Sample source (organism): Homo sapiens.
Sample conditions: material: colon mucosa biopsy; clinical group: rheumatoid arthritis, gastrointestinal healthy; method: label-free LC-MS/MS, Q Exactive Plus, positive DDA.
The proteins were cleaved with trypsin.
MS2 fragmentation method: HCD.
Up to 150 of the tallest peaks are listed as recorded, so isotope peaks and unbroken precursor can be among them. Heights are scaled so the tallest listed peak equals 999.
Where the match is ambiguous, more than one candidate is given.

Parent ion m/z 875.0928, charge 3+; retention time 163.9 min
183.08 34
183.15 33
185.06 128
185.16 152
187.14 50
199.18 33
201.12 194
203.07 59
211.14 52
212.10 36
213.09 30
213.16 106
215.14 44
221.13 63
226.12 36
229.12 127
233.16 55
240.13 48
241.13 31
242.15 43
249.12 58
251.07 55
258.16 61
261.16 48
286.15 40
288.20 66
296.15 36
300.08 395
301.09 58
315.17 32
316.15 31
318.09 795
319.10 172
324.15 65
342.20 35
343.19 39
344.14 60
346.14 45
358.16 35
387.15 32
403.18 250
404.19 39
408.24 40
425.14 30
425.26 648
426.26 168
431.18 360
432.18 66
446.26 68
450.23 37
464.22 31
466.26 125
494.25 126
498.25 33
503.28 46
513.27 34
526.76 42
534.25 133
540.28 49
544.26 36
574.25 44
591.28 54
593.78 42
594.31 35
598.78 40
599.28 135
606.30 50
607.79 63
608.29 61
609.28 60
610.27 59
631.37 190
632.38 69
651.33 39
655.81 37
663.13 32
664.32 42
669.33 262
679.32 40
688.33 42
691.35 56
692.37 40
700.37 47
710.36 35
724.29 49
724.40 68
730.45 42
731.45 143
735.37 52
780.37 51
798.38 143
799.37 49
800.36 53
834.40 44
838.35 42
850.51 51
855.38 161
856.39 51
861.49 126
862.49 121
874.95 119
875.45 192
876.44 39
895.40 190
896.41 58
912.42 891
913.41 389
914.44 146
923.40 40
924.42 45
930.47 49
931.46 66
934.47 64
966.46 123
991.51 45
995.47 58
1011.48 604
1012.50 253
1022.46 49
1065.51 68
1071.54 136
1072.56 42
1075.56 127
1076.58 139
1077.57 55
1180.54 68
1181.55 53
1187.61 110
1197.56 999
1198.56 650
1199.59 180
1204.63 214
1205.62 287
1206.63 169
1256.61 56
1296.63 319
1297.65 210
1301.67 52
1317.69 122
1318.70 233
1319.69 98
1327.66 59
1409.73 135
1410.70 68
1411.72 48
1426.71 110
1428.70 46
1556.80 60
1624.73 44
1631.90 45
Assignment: GIWHN(+0.98)DNKTFLVWVNEEDHLR
Estimated confidence: 85%
Other possibilities: GIWHNDN(+0.98)KTFLVWVNEEDHLR, probability 10%
Positional isomers that this scan does not fully resolve.
Mods: deamidation on N5
Error: -1.9 ppm
Observed mass: 2622.257 Da
Order taken from the database: G1-H4, D6-N7, K8-T9, L20-R21
Matched peaks, assuming the first:
185.16 → int. LV-CO
213.16 → int. LV
221.13 → int. TF-CO
233.16 → int. FL-CO
249.12 → int. TF
261.16 → int. FL
288.20 → y2
296.15 → int. WH-CO
324.15 → int. WH
408.24 → y3-NH3
425.26 → y3
426.26 → y3 iso1
466.26 → a4
494.25 → b4
534.25 → b9^2
540.28 → y4
598.78 → b10-H2O^2
599.28 → y9^2
607.79 → b10^2
608.29 → b10^2 iso1
609.28 → b5
655.81 → b11-NH3^2
664.32 → b11^2
669.33 → y5
798.38 → y6
838.35 → b7
912.42 → y7
913.41 → y7 iso1
1011.48 → y8
1065.51 → y17^2
1180.54 → y9-NH3
1181.55 → y9-NH3 iso1
1197.56 → y9
1198.56 → y9 iso1
1296.63 → y10
1327.66 → b11
1409.73 → y11
1426.71 → b12
Probable second peptide in the scan: DSDIIEDVMVKDLQK (2+), giving b2 203.07, b3 318.09, b4 431.18, y4 503.28, b5 544.26, y5 631.37, y6 730.45, y7 861.49